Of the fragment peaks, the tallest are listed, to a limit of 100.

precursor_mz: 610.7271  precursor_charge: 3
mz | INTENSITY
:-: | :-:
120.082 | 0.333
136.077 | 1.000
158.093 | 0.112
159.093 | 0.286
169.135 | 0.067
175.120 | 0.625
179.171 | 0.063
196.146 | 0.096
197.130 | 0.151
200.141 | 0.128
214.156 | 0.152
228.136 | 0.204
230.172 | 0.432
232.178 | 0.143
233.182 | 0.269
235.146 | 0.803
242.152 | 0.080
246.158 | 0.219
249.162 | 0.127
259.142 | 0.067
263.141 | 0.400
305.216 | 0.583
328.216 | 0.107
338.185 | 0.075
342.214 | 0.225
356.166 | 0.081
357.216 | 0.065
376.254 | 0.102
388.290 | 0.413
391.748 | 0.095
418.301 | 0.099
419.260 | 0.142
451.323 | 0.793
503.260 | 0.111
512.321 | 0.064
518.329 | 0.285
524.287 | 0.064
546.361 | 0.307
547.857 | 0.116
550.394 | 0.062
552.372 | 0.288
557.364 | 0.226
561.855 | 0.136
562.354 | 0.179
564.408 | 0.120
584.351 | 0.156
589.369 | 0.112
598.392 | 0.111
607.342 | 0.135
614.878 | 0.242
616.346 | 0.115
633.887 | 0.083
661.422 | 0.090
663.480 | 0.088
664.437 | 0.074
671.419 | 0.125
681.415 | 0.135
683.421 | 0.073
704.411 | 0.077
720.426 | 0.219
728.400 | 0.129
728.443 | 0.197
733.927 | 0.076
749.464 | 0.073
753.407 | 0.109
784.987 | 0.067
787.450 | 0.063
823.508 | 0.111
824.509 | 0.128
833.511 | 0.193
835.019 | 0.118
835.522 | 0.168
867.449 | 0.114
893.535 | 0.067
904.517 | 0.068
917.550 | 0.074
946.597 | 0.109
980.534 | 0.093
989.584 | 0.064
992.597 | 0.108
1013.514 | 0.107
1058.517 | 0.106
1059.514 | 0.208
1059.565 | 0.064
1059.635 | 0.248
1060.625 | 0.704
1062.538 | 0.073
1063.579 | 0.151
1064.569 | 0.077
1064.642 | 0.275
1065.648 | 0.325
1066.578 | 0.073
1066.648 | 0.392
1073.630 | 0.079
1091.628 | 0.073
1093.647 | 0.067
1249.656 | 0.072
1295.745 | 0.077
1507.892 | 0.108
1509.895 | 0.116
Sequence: (+304.21)-K(+304.21)TVDDVIK(+304.21), probability 0.90
Chemical formula: C64[13C]21H147N13[15N]6O23
Calculated mass: 1829.1444 Da
Mass error: +8.2 ppm
Intensity explained: 14%
Bond coverage: 6 of 7
Source protein: Charged multivesicular body protein 2b (Chmp2b, Q8BJF9)
Stretches of unproven order: none
Identified fragments:
mz,ion
451.323,y1
305.216,cleaved tag
518.329,b4-NH3++
584.351,b5++
681.415,b7-H2O++
564.408,y2
992.597,y6
663.480,y3
633.887,b6++
893.535,y5
1093.647,y7

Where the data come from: The sample was sourced from Mus musculus. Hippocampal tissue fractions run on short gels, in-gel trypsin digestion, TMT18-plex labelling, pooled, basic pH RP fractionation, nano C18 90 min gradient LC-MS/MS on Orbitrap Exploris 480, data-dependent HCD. Experimental condition: run type: fraction series; material: hippocampus; fraction: 6. The protein sample was treated with trypsin for digestion. Note that the data were acquired on Orbitrap Exploris 480 with HCD fragmentation.